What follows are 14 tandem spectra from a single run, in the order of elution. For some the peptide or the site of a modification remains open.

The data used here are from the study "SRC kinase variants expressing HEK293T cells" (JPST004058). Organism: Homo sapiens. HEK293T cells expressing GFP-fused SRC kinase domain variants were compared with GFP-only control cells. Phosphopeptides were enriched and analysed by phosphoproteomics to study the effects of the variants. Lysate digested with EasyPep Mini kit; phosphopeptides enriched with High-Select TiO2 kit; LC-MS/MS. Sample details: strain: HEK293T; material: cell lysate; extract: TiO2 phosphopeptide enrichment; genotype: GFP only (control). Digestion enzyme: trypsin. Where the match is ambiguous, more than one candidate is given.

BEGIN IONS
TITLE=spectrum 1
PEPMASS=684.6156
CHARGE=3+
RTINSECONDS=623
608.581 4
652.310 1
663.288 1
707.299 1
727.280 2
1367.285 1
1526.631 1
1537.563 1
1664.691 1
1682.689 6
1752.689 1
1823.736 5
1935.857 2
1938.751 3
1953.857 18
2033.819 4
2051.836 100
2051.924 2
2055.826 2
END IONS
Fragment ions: [(727.28, "y6"), (1537.56, "y13"), (1752.69, "y15 +SK"), (1823.74, "y16 +A"), (608.58, "y16+++"), (1938.75, "y17 +D"), (663.29, "b12++"), (1526.63, "b14 +SN"), (1682.69, "b16-H3PO4"), (2051.84, "precursor")]
Putative peptide: IDASKNEEDEGHSNSS[Phospho]PR
Confidence: 70%
Runners-up: IDASKNEEDEGHSNS[Phospho]SPR (prob. 15%); IDASKNEEDEGHS[Phospho]NSSPR (prob. 5%)
Localization is not certain.

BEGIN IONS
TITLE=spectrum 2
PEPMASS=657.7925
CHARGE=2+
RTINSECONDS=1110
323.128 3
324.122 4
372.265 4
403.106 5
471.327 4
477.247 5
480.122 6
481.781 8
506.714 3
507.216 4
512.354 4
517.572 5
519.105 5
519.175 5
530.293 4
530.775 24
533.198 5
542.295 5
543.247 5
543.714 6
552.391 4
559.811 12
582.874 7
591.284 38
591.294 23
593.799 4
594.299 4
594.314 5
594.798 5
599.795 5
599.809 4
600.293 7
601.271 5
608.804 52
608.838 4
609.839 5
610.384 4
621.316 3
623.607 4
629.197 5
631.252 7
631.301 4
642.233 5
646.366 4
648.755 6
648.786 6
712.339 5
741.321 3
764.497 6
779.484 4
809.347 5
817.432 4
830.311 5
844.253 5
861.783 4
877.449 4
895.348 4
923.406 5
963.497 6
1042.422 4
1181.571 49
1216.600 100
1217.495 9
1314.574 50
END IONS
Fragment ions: [(372.27, "y3 +KPK"), (471.33, "y4 +V"), (963.50, "y8"), (530.78, "y9++ +P"), (844.25, "b7"), (481.78, "y9-H3PO4++"), (608.80, "precursor-H3PO4++"), (648.79, "precursor-H2O++"), (1314.57, "precursor")]
Putative peptide: SS[Phospho]PS[Phospho]PEVVKPK
Confidence: 50%
Runners-up: S[Phospho]SPS[Phospho]PEVVKPK (prob. 35%)
Localization is not certain.

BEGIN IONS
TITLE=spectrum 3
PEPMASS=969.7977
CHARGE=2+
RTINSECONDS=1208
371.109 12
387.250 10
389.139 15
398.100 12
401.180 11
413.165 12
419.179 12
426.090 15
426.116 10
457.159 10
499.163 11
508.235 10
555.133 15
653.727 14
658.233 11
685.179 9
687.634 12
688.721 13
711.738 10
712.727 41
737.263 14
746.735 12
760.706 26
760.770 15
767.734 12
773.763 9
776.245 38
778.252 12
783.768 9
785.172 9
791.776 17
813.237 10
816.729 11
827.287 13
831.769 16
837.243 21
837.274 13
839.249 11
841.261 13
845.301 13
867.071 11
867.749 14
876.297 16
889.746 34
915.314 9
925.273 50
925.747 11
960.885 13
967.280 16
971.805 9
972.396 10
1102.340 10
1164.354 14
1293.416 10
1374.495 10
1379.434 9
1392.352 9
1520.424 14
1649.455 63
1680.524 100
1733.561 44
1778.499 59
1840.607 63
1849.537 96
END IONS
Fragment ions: [(419.18, "y4"), (1102.34, "y9"), (837.24, "b6"), (1520.42, "b11"), (760.71, "b11++"), (1649.46, "b12 +E"), (1778.50, "b13 +E"), (889.75, "b13++"), (1849.54, "b14 +A"), (925.27, "b14++"), (783.77, "y13-H3PO4++"), (1164.35, "b9-H3PO4"), (1293.42, "b10-H3PO4"), (776.25, "b12-H3PO4++"), (816.73, "b12-NH3++"), (1680.52, "b13-H3PO4"), (876.30, "b14-H3PO4++"), (426.09, "int. ES[Phospho]E"), (555.13, "int. ES[Phospho]EE")]
Putative peptide: [Gln->pyro-Glu]-QYHES[Phospho]EEES[Phospho]EEEEAA
Confidence: 70%
Runners-up: [Gln->pyro-Glu]-QY[Phospho]HESEEES[Phospho]EEEEAA (prob. 20%); [Gln->pyro-Glu]-QY[Phospho]HES[Phospho]EEESEEEEAA (prob. 5%)
Localization is not certain.

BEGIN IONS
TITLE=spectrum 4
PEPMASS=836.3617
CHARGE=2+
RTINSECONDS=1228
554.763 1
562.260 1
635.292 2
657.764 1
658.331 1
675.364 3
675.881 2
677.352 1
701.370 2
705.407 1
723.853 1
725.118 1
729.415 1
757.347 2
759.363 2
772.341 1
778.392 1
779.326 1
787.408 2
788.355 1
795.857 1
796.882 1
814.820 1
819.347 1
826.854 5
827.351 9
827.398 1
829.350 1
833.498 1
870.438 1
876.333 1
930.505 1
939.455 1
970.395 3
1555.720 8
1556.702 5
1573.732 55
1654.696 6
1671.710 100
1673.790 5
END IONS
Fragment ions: [(635.29, "y5"), (757.35, "b6"), (870.44, "b7 +I"), (939.46, "b8-H3PO4"), (827.35, "precursor-H2O++"), (1671.71, "precursor")]
Putative peptide: ENRDIEIS[Phospho]TEEEK
Confidence: 85%
Calculated monoisotopic mass: 1670.7036 Da
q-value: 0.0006

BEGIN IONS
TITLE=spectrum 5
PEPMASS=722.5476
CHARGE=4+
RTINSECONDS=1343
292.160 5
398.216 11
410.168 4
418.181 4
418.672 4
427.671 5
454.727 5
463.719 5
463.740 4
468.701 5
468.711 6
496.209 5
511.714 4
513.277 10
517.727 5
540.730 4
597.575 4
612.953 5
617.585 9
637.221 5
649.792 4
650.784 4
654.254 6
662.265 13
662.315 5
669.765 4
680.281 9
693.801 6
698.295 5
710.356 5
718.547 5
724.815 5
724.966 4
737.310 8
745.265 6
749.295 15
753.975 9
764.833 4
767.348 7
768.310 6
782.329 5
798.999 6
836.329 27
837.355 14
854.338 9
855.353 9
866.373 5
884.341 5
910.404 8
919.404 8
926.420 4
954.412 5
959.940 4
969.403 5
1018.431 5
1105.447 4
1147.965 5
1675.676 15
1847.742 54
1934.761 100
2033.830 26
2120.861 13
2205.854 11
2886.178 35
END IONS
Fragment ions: [(513.28, "y5"), (1675.68, "y15"), (597.58, "y16+++ +D"), (1847.74, "y17 +G"), (1934.76, "y18 +S"), (2033.83, "y19 +V"), (2120.86, "y20 +S"), (1147.97, "y22++ +SS"), (680.28, "b6"), (854.34, "b8 +SS"), (427.67, "b8++"), (698.30, "y13-H2O++"), (398.22, "b4-H3PO4"), (662.27, "b6-H2O"), (749.30, "b7-H2O"), (836.33, "b8-H2O"), (418.67, "b8-H2O++"), (511.71, "b10-H2O++")]
Putative peptide: RATS[Phospho]PSSSVSGDFDDGHHSVST[Phospho]PGPSR
Confidence: 35%
Runners-up: RATS[Phospho]PSSSVSGDFDDGHHSVS[Phospho]TPGPSR (prob. 15%); RATS[Phospho]PSSSVSGDFDDGHHS[Phospho]VSTPGPSR (prob. 15%); RAT[Phospho]SPSSSVSGDFDDGHHSVST[Phospho]PGPSR (prob. 5%)
Localization is not certain.

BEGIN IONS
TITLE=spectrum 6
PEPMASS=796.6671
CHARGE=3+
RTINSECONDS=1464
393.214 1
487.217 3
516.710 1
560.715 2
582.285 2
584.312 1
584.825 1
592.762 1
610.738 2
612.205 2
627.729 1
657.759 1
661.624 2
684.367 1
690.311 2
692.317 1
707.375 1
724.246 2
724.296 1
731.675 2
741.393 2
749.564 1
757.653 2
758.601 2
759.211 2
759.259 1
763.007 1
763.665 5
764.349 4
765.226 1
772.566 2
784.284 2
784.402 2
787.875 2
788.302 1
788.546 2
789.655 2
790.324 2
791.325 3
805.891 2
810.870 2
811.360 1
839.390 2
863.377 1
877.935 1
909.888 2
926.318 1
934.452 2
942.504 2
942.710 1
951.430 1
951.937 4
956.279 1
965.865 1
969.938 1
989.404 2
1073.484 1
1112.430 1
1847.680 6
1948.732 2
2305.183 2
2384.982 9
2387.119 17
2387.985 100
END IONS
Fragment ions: [(741.39, "y7"), (584.31, "y11++"), (926.32, "b7"), (724.25, "b11++"), (1847.68, "b15"), (1948.73, "b16 +T"), (610.74, "b10-H3PO4++"), (759.26, "b12-NH3++"), (965.87, "b16-H2O++"), (2387.99, "precursor")]
Putative peptide: AFC[Carbamidomethyl]S[Phospho]HRSNT[Phospho]PESIAETPPAR
Confidence: 45%
Runners-up: AFC[Carbamidomethyl]SHRS[Phospho]NT[Phospho]PESIAETPPAR (prob. 35%); AFC[Carbamidomethyl]S[Phospho]HRS[Phospho]NTPESIAETPPAR (prob. 10%)
Localization is not certain.

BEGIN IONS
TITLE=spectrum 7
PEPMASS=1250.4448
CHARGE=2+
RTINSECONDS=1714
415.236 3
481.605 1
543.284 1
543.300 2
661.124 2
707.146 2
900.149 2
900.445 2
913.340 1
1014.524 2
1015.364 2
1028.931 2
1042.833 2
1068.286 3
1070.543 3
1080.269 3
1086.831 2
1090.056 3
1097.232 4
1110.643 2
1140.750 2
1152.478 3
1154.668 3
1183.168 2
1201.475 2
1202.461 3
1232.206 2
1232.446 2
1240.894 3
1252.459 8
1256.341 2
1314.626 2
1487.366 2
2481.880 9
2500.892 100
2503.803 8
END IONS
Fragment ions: -
Putative peptide: unknown

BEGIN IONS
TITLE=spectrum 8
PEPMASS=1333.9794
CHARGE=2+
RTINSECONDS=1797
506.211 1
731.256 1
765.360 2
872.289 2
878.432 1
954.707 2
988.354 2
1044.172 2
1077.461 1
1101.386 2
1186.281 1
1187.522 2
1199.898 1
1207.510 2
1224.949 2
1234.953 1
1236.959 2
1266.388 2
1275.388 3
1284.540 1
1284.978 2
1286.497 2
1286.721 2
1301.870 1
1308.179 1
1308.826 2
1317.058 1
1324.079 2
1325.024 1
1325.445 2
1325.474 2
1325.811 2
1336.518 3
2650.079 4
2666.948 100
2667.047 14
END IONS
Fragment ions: [(506.21, "y4"), (1207.51, "b11"), (1284.98, "precursor-H3PO4++"), (1325.47, "precursor-NH3++"), (2666.95, "precursor")]
Putative peptide: [Gln->pyro-Glu]-QQHVISTEEGDMMET[Phospho]NS[Phospho]TDDEK
Confidence: 15%
Runners-up: [Gln->pyro-Glu]-QQHVISTEEGDMMETNS[Phospho]T[Phospho]DDEK (prob. 10%); [Gln->pyro-Glu]-QQHVISTEEGDMMET[Phospho]NST[Phospho]DDEK (prob. 10%); [Gln->pyro-Glu]-QQHVIS[Phospho]TEEGDMMETNS[Phospho]TDDEK (prob. 5%)
Localization is not certain.

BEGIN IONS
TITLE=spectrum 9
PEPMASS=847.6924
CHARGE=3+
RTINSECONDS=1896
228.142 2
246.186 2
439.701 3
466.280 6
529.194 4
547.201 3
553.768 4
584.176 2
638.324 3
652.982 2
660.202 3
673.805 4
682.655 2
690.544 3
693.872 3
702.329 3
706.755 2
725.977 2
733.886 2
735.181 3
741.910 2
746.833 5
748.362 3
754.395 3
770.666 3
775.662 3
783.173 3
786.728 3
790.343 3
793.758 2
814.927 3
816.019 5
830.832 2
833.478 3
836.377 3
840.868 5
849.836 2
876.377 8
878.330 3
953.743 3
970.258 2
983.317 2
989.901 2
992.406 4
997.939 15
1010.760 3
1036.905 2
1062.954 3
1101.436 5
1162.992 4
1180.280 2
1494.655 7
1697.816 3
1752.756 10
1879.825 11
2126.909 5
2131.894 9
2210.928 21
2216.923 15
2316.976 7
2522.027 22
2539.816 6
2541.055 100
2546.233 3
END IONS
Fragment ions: [(466.28, "y4"), (553.77, "y9++"), (1494.66, "y12 +MQE"), (840.87, "y13++ +W"), (876.38, "y14++ +A"), (1879.83, "y16 +GA"), (997.94, "y17++ +D"), (2210.93, "y19 +SE"), (1162.99, "y20++ +N"), (775.66, "y20+++"), (547.20, "b5"), (673.81, "y11-NH3++"), (529.19, "b5-H2O"), (2541.06, "precursor")]
Putative peptide: SENSEDGAAWMQEPGRY[Phospho]SPPPR
Confidence: 75%
Runners-up: SENSEDGAAWMQEPGRYS[Phospho]PPPR (prob. 15%)
Localization is not certain.

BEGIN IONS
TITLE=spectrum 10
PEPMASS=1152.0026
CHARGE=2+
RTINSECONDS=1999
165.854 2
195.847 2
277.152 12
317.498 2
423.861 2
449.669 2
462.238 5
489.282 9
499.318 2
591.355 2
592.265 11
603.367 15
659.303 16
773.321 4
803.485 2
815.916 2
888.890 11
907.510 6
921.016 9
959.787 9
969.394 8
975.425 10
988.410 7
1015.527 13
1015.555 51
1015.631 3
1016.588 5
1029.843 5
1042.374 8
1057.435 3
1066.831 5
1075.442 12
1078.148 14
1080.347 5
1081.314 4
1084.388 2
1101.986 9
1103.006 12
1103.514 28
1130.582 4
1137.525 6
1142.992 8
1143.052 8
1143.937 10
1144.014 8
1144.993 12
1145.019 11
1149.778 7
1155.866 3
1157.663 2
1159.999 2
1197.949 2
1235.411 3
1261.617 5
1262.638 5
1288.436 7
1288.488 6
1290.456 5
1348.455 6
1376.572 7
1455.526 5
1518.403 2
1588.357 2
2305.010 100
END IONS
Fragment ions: [(489.28, "y4"), (1015.56, "y9"), (1130.58, "y10 +D"), (1261.62, "y11 +M"), (659.30, "b6"), (1042.37, "b9 +S[Phospho]SE"), (1288.44, "b11 +MD"), (1075.44, "b10-H3PO4"), (1455.53, "b13-NH3"), (1103.01, "precursor-H3PO4++"), (1142.99, "precursor-H2O++"), (1103.51, "precursor-H3PO4++ 13C")]
Putative peptide: TSQLNDS[Phospho]SEMDPSTQISLNR
Confidence: 45%
Runners-up: TSQLNDSS[Phospho]EMDPSTQISLNR (prob. 40%)
Localization is not certain.

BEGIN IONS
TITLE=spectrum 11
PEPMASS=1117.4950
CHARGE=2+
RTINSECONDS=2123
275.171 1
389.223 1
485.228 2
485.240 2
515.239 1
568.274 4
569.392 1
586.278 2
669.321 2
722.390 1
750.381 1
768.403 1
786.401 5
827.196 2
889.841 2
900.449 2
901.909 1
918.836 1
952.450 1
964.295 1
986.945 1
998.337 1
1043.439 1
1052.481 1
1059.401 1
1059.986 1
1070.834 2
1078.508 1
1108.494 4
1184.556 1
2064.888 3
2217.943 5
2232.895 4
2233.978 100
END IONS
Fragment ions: [(275.17, "y2 +QK"), (952.45, "y9"), (485.24, "b6"), (586.28, "b7 +T"), (786.40, "b9 +TV"), (900.45, "b10 +N"), (568.27, "b7-H2O"), (669.32, "b8-H2O"), (768.40, "b9-H2O"), (1184.56, "b13-H3PO4"), (1108.49, "precursor-H2O++"), (2233.98, "precursor")]
Putative peptide: IGGDAATTVNNST[Phospho]PDFGFGGQK
Confidence: 55%
Runners-up: IGGDAATTVNNS[Phospho]TPDFGFGGQK (prob. 35%)
Localization is not certain.

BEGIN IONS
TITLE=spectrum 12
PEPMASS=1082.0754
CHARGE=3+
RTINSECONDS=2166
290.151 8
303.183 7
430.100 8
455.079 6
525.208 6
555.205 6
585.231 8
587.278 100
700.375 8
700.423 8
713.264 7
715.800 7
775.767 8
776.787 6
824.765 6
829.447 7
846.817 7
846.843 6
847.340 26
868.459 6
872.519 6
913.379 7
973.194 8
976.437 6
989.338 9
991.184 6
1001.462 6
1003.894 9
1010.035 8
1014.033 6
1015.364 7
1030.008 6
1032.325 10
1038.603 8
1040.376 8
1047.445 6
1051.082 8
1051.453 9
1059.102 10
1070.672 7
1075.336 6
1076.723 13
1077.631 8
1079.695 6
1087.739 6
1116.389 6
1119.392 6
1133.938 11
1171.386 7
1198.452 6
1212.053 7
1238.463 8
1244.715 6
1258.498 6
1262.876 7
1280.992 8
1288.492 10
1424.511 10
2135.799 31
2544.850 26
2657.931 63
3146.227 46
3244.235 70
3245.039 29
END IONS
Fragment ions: [(290.15, "y2 +DR"), (587.28, "y5 +PEA"), (700.38, "y6 +I"), (1001.46, "y9 +GDE"), (846.82, "y14++"), (1003.89, "y17++ +GEQ"), (2135.80, "y18 +E"), (1238.46, "b10"), (1424.51, "b12 +GE"), (2544.85, "b21"), (2657.93, "b22 +I"), (430.10, "int. FDS[Phospho]"), (455.08, "int. DS[Phospho]GD")]
Putative peptide: YDTNNNEEEEGEQFDFDS[Phospho]GDEIPEADR
Confidence: 90%
Calculated monoisotopic mass: 3243.1950 Da
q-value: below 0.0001

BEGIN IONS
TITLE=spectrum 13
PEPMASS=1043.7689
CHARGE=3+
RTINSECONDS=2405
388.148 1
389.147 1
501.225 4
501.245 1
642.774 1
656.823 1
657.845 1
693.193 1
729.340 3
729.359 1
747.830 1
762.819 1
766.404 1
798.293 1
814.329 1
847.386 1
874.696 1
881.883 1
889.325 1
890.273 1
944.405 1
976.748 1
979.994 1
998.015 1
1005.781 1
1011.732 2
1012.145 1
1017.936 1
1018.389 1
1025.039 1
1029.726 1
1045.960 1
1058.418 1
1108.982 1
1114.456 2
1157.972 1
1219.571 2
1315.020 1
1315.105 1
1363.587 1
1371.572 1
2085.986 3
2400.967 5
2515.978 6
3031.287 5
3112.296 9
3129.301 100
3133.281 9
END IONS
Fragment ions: [(798.29, "y13++"), (2400.97, "y22"), (2515.98, "y23 +D"), (1315.02, "y24++ +L"), (1371.57, "y25++ +L"), (388.15, "b4"), (501.23, "b5 +L"), (729.34, "b7 +LD"), (1045.96, "b21-H3PO4++")]
Putative peptide: DSQGLLDSSLMASGTAS[Phospho]RSEDEES[Phospho]LAGQK
Confidence: 15%
Runners-up: DSQGLLDSSLMASGTASRS[Phospho]EDEES[Phospho]LAGQK (prob. 15%); DSQGLLDSS[Phospho]LMASGTASRSEDEES[Phospho]LAGQK (prob. 5%); DSQGLLDS[Phospho]SLMASGTASRSEDEES[Phospho]LAGQK (prob. 5%)
Localization is not certain.

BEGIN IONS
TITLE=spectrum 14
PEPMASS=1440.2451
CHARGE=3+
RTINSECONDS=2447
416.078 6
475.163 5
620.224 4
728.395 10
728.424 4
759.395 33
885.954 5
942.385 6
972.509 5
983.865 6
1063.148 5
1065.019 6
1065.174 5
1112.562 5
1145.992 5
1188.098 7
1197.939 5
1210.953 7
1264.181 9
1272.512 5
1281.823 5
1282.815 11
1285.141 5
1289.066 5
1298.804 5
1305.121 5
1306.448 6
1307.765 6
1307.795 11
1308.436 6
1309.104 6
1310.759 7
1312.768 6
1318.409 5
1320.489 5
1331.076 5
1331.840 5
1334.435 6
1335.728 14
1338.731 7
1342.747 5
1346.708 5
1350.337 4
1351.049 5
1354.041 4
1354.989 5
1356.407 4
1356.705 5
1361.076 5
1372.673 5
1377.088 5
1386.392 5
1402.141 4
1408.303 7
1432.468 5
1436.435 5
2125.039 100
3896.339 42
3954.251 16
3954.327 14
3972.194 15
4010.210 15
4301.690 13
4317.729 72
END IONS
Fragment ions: [(759.40, "y7"), (972.51, "y9 +NV"), (728.40, "y14++"), (885.95, "y17++ +EGE"), (2125.04, "y20 +PEQ"), (1112.56, "y21++ +V"), (475.16, "b4"), (620.22, "b5-H2O")]
Putative peptide: DETEYEYS[Phospho]GS[Phospho]EEEEEEVPEQEGEPSSIVNVPGESTLR
Confidence: 25%
Runners-up: DETEYEY[Phospho]S[Phospho]GSEEEEEEVPEQEGEPSSIVNVPGESTLR (prob. 10%); DETEY[Phospho]EY[Phospho]SGSEEEEEEVPEQEGEPSSIVNVPGESTLR (prob. 10%); DETEYEY[Phospho]SGS[Phospho]EEEEEEVPEQEGEPSSIVNVPGESTLR (prob. 5%)
Localization is not certain.